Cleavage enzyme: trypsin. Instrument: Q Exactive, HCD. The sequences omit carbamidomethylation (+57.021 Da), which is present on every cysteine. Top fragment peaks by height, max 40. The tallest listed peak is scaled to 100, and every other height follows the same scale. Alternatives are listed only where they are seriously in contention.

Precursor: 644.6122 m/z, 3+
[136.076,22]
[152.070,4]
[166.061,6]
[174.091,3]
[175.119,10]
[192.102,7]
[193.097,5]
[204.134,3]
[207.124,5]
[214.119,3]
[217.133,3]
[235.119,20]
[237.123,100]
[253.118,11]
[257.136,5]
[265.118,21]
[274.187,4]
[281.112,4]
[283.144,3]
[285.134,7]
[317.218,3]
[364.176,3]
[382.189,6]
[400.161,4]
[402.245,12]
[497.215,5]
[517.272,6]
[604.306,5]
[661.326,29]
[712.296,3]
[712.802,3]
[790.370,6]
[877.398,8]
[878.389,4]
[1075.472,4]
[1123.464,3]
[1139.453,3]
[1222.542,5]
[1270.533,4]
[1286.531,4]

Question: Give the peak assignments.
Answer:
mz,ion
136.076,imm. Y
175.119,y1
207.124,int(PH-CO)
235.119,int(PH)
237.123,a2
265.118,b2
274.187,y2
285.134,int(HF)
382.189,int(FPH)
400.161,int(HFD)
402.245,y3
497.215,int(PHFD)
517.272,y4
604.306,y5
661.326,y6
712.296,y12++
712.802,y12++ isotope
790.370,y7
877.398,y8
1139.453,y10
1286.531,y11

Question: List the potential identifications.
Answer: TYFPHFDM(ox)SQ(deam)GSDQVR (0.90) or TYFPH(ox)FDMSQ(deam)GSDQVR (0.05)